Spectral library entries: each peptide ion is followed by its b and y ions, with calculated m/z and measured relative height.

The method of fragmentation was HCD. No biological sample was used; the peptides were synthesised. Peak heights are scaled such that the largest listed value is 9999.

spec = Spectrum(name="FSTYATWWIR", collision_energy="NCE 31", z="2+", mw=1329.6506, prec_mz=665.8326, ms2={175.119: (2400, "y1"), 235.108: (2400, "b2"), 288.203: (1100, "y2"), 336.155: (1200, "b3"), 381.208: (200, "y5(2+)"), 474.282: (2500, "y3"), 498.259: (200, "y7(2+)"), 570.256: (200, "b5"), 660.362: (3501, "y4"), 761.409: (7997, "y5"), 832.446: (9999, "y6"), 995.510: (6801, "y7"), 1096.557: (5000, "y8"), 1183.589: (2400, "y9")})

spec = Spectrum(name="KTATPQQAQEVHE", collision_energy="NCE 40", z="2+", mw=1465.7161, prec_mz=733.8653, ms2={148.060: (300, "y1"), 230.150: (800, "b2"), 285.119: (9999, "y2"), 301.187: (400, "b3"), 384.188: (1200, "y3"), 402.235: (1000, "b4"), 413.725: (300, "b8(2+)"), 513.230: (600, "y4"), 533.252: (800, "y9(2+)"), 627.346: (300, "b6"), 641.289: (700, "y5"), 712.326: (1200, "y6"), 755.405: (400, "b7"), 826.442: (500, "b8"), 840.385: (600, "y7"), 954.500: (400, "b9"), 968.443: (300, "y8"), 1065.496: (3300, "y9"), 1083.543: (800, "b10"), 1182.611: (400, "b11"), 1237.581: (200, "y11")})

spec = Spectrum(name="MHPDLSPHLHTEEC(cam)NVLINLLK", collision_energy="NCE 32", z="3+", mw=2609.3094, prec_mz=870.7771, ms2={147.113: (900, "y1"), 260.197: (800, "y2"), 269.107: (9999, "b2"), 366.159: (200, "b3"), 373.281: (400, "y3"), 487.324: (1200, "y4"), 600.408: (600, "y5"), 681.302: (100, "b6"), 713.492: (500, "y6"), 791.917: (200, "y13(2+)"), 899.885: (400, "b15(2+)"), 949.420: (300, "b16(2+)"), 965.514: (600, "y16(2+)"), 1005.962: (300, "b17(2+)"), 1009.030: (100, "y17(2+)"), 1028.498: (200, "b9"), 1065.572: (400, "y18(2+)"), 1086.634: (200, "y9"), 1123.086: (200, "y19(2+)"), 1171.612: (1899, "y20(2+)"), 1215.677: (200, "y10"), 1344.719: (200, "y11"), 1445.767: (500, "y12"), 1582.826: (500, "y13"), 1832.969: (100, "y15")})

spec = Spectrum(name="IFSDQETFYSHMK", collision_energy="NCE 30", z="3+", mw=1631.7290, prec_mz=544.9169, ms2={147.113: (2099, "y1"), 261.160: (3899, "b2"), 278.153: (3200, "y2"), 333.157: (800, "y5(2+)"), 348.192: (300, "b3"), 406.692: (900, "y6(2+)"), 415.212: (3899, "y3"), 457.215: (300, "y7(2+)"), 463.219: (600, "b4"), 502.244: (7402, "y4"), 585.766: (1200, "y9(2+)"), 591.277: (700, "b5"), 643.280: (1500, "y10(2+)"), 665.308: (9999, "y5"), 678.299: (2500, "b11(2+)"), 686.796: (5600, "y11(2+)"), 720.320: (700, "b6"), 760.330: (3899, "y12(2+)"), 812.376: (8700, "y6"), 913.424: (9799, "y7"), 1042.466: (5097, "y8"), 1170.525: (900, "y9"), 1285.552: (600, "y10")})

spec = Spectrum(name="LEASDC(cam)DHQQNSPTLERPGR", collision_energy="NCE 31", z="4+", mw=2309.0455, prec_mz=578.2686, ms2={243.134: (2400, "b2"), 314.171: (300, "b3"), 329.193: (200, "y3"), 463.264: (400, "y8(2+)"), 506.780: (400, "y9(2+)"), 507.262: (800, "y13(3+)"), 545.605: (200, "y14(3+)"), 563.802: (400, "y10(2+)"), 598.948: (1000, "y15(3+)"), 627.831: (900, "y11(2+)"), 637.291: (1100, "y16(3+)"), 661.294: (100, "b17(3+)"), 666.301: (3300, "y17(3+)"), 689.980: (9999, "y18(3+)"), 691.860: (1200, "y12(2+)"), 732.994: (1899, "y19(3+)"), 760.390: (900, "y13(2+)"), 817.903: (400, "y14(2+)"), 897.919: (300, "y15(2+)"), 955.432: (200, "y16(2+)"), 998.948: (300, "y17(2+)")})

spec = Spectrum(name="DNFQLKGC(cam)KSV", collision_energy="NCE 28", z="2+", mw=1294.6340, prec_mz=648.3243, ms2={118.086: (500, "y1"), 205.118: (3999, "y2"), 230.077: (9999, "b2"), 333.213: (1800, "y3"), 377.146: (4199, "b3"), 460.255: (600, "y8(2+)"), 493.244: (600, "y4"), 505.204: (3100, "b4"), 533.789: (4799, "y9(2+)"), 546.269: (1600, "b9(2+)"), 550.265: (4199, "y5"), 589.785: (7900, "b10(2+)"), 590.811: (4399, "y10(2+)"), 618.288: (2300, "b5"), 678.360: (4199, "y6"), 746.383: (200, "b6"), 791.444: (3501, "y7"), 803.405: (600, "b7"), 919.503: (1899, "y8"), 963.435: (1700, "b8"), 1066.571: (1000, "y9"), 1091.530: (1300, "b9")})

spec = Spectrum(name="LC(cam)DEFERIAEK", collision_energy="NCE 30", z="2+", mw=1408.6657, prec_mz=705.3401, ms2={147.113: (4499, "y1"), 274.122: (3501, "b2"), 276.155: (1999, "y2"), 347.193: (1899, "y3"), 389.149: (1500, "b3"), 460.277: (500, "y4"), 475.705: (800, "b7(2+)"), 511.269: (1100, "y8(2+)"), 518.192: (400, "b4"), 567.766: (400, "b9(2+)"), 568.783: (900, "y9(2+)"), 616.378: (2099, "y5"), 632.287: (300, "b10(2+)"), 648.798: (9999, "y10(2+)"), 745.420: (3200, "y6"), 892.489: (2800, "y7"), 950.404: (1600, "b7"), 1021.531: (2199, "y8"), 1063.488: (1100, "b8"), 1134.525: (3300, "b9"), 1136.558: (8100, "y9"), 1263.567: (3401, "b10"), 1296.589: (1500, "y10")})

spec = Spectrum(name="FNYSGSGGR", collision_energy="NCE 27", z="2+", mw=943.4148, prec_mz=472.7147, ms2={175.119: (100, "y1"), 262.119: (7900, "b2"), 289.162: (600, "y3"), 342.159: (500, "y7(2+)"), 376.194: (800, "y4"), 399.180: (100, "y8(2+)"), 425.182: (800, "b3"), 433.215: (6801, "y5"), 512.214: (200, "b4"), 520.247: (8300, "y6"), 683.311: (9999, "y7"), 797.354: (1800, "y8")})

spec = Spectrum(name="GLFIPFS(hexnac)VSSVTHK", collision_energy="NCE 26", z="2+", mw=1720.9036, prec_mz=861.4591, ms2={171.113: (200, "b2"), 318.181: (9999, "b3"), 385.219: (100, "y3"), 431.265: (2400, "b4"), 528.318: (200, "b5"), 571.320: (100, "y5"), 646.330: (2600, "y10(2+)"), 658.352: (200, "y6"), 675.386: (300, "b6"), 702.872: (700, "y11(2+)"), 776.406: (100, "y12(2+)"), 1047.532: (400, "y8"), 1194.600: (200, "y9"), 1291.653: (8300, "y10"), 1404.737: (300, "y11")})

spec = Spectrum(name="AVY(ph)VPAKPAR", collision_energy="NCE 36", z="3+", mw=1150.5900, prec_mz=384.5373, ms2={171.113: (1100, "b2"), 172.108: (600, "y3(2+)"), 175.119: (3601, "y1"), 236.156: (300, "y4(2+)"), 246.156: (600, "y2"), 271.674: (300, "y5(2+)"), 320.200: (5898, "y6(2+)"), 343.209: (7402, "y3"), 369.735: (300, "y7(2+)"), 414.142: (3000, "b3"), 471.304: (2700, "y4"), 513.211: (500, "b4"), 542.341: (3798, "y5"), 639.394: (9999, "y6"), 738.462: (600, "y7"), 981.492: (100, "y8")})

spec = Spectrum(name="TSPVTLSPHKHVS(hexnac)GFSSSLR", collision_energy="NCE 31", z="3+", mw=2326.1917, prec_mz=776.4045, ms2={175.119: (500, "y1"), 189.087: (1899, "b2"), 385.208: (800, "b4"), 642.857: (600, "b12(2+)"), 686.372: (600, "b7"), 772.894: (900, "y12(2+)"), 821.421: (3100, "y13(2+)"), 864.937: (3200, "y14(2+)"), 920.484: (1600, "b9"), 921.479: (2600, "y15(2+)"), 972.003: (9999, "y16(2+)"), 1021.537: (3300, "y17(2+)"), 1043.500: (3999, "y8"), 1070.063: (5800, "y18(2+)"), 1142.569: (1600, "y9"), 1279.628: (1700, "y10")})

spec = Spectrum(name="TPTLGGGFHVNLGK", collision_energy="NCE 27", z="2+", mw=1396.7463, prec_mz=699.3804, ms2={147.113: (500, "y1"), 199.108: (2700, "b2"), 204.134: (2099, "y2"), 300.155: (1899, "b3"), 317.218: (1100, "y3"), 413.239: (2099, "b4"), 431.261: (2300, "y4"), 434.719: (100, "b9(2+)"), 464.754: (200, "y9(2+)"), 470.261: (900, "b5"), 484.253: (100, "b10(2+)"), 493.264: (1000, "y10(2+)"), 527.282: (300, "b6"), 530.330: (1100, "y5"), 541.275: (1000, "b11(2+)"), 549.806: (1400, "y11(2+)"), 597.817: (600, "b12(2+)"), 600.330: (4699, "y12(2+)"), 626.328: (600, "b13(2+)"), 648.857: (6298, "y13(2+)"), 667.389: (1100, "y6"), 731.372: (400, "b8"), 814.457: (500, "y7"), 868.431: (700, "b9"), 871.478: (900, "y8"), 928.500: (2300, "y9"), 967.500: (1500, "b10"), 985.521: (9999, "y10"), 1081.542: (900, "b11"), 1098.605: (2800, "y11"), 1194.627: (1200, "b12"), 1199.653: (2600, "y12"), 1251.648: (400, "b13")})

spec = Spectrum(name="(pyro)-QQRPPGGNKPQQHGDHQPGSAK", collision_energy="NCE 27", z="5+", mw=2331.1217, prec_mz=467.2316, ms2={147.113: (800, "y1"), 198.603: (1000, "b3(2+)"), 218.150: (500, "y2"), 230.132: (2900, "y5(2+)"), 240.098: (600, "b2"), 294.161: (500, "y6(2+)"), 305.182: (600, "y3"), 362.203: (1400, "y4"), 396.199: (9999, "b3"), 448.715: (1000, "y9(2+)"), 459.256: (8598, "y5"), 462.888: (1200, "y13(3+)"), 493.252: (1400, "b4"), 517.244: (800, "y10(2+)"), 536.926: (600, "b15(3+)"), 562.608: (1300, "y16(3+)"), 581.615: (5898, "y17(3+)"), 582.612: (4899, "b16(3+)"), 613.966: (4699, "y18(3+)"), 625.298: (1899, "b17(3+)"), 647.326: (700, "b6"), 693.829: (1999, "y13(2+)"), 704.347: (400, "b7"), 804.885: (1300, "b15(2+)"), 818.390: (800, "b8"), 873.414: (800, "b16(2+)"), 896.422: (400, "y9")})